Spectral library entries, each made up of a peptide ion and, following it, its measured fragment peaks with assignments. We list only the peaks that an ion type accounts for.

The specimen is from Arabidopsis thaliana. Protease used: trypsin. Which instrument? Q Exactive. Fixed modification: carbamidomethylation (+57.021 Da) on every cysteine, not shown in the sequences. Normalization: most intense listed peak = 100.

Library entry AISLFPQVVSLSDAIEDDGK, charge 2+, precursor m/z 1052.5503
120.082 21 Imm-F
129.103 14 y1-H2O
157.134 16 a2
173.130 13 internal IS-CO
185.130 24 b2
201.124 14 internal IS
226.120 48 internal PQ
254.151 44 b3-H2O
272.161 34 b3
325.189 43 internal PQV
348.193 24 internal SLF
367.235 46 b4-H2O
424.259 21 internal PQVV
563.233 19 y5
747.354 24 y7
786.892 14 y15(2+)
862.381 16 y8
949.418 30 y9
1062.500 15 y10
1149.538 56 y11
1248.605 46 y12
1347.676 22 y13
1572.786 100 y15
ID confidence: 0.99

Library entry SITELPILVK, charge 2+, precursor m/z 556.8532
129.103 15 y1-H2O
130.087 9 y1-NH3
147.114 16 y1
173.130 100 a2
183.150 12 internal LP-CO
201.124 25 b2
203.104 9 internal TE-CO
211.145 13 internal LP
231.099 16 internal TE
246.183 6 y2
324.230 18 internal LPI
344.182 5 internal ITE
359.267 10 y3
423.299 7 internal PILV
513.342 9 y9(2+)
569.405 37 y5
682.490 19 y6
811.534 9 y7
912.581 34 y8
ID confidence: 0.99

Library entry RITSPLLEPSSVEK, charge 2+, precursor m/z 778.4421
129.103 34 y1-H2O
130.087 20 y1-NH3
147.113 32 y1
157.098 8 internal SP-CO
185.094 8 internal SP
258.146 25 y2-H2O
276.157 23 y2
375.227 10 y3
458.276 6 b4
462.258 6 y4
500.238 9 internal PSSVE
646.345 48 y6
668.411 17 b6
753.507 10 a7
757.383 6 y7-H2O
769.439 12 precursor-H2O(2+)
769.937 14 precursor-NH3(2+)
775.387 9 y7
781.497 31 b7
882.551 17 a8
910.540 100 b8
1163.655 7 b11-H2O
1164.649 8 b11-H2O 13C
1181.662 17 b11
1252.731 18 a12
1280.742 14 b12
1381.783 6 a13
1409.763 20 b13
ID confidence: 0.99